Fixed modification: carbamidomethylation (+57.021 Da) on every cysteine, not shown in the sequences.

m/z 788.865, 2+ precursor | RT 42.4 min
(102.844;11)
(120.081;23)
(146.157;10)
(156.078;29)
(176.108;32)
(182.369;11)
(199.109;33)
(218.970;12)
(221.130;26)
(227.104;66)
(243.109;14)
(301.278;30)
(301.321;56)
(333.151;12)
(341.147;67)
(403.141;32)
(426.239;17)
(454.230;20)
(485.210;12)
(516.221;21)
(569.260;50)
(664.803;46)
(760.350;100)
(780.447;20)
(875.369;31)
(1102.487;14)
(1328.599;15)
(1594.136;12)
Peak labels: 156.078 is y1 | 243.109 is y2 | 403.141 is y3 | 516.221 is y4 | 760.350 is y6 | 875.369 is y7 | 1328.599 is y11 | 664.803 is y11++ | 221.130 is a2 | 199.109 is internal TP | 227.104 is internal PE | 341.147 is internal PEN | 454.230 is internal PENI | 569.260 is internal PENID | 120.081 is imm. F
Matches:
1) FTPENIDPFLCSH	0.99
PTMs: only the fixed ones
Bonds covered: 7 of 12
Taxon: Homo sapiens
Observed mass: 1575.715 Da

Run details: Source species: Homo sapiens. Proteins were proteolysed with trypsin. MS instrument: Q Exactive HF-X | fragmentation: HCD.